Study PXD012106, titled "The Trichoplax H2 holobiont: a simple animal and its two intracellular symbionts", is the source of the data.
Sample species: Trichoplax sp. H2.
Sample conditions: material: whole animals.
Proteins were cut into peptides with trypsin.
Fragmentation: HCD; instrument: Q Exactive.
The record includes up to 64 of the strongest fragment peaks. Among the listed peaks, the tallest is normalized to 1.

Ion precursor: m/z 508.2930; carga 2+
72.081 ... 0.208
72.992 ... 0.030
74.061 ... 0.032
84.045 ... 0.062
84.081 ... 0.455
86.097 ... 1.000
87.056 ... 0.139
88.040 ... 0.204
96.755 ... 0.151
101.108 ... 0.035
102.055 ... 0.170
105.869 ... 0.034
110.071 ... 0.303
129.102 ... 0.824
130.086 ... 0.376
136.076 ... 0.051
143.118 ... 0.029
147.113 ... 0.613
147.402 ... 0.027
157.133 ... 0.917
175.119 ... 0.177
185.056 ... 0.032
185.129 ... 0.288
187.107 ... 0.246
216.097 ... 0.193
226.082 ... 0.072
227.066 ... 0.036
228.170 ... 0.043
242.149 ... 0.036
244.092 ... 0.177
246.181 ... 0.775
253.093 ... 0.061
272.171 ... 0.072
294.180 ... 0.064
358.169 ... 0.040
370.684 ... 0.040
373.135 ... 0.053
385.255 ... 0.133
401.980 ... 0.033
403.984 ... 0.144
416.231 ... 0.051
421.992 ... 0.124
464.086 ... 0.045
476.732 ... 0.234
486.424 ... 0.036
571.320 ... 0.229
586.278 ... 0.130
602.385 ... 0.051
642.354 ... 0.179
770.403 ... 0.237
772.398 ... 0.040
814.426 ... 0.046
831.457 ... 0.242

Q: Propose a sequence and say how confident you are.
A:
  AINDKIDVK	fairly confident

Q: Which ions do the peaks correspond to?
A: 72.081 imm V, 84.081 imm K-NH3, 86.097 imm L/I, 87.056 imm N, 88.040 imm D, 101.108 imm K, 129.102 y1-H2O, 130.086 y1-NH3, 147.113 y1, 157.133 a2, 185.129 b2, 228.170 y2-H2O, 246.181 y2, 358.169 internal NDK, 416.231 y7(2+), 602.385 y5, 770.403 b7, 814.426 y7-NH3, 831.457 y7
Likely also present: NEEAGELPR (2+, m/z 507.75): 175.119 y1, 244.092 b2, 272.171 y2, 373.135 b3, 385.255 y3, 571.320 y5, 642.354 y6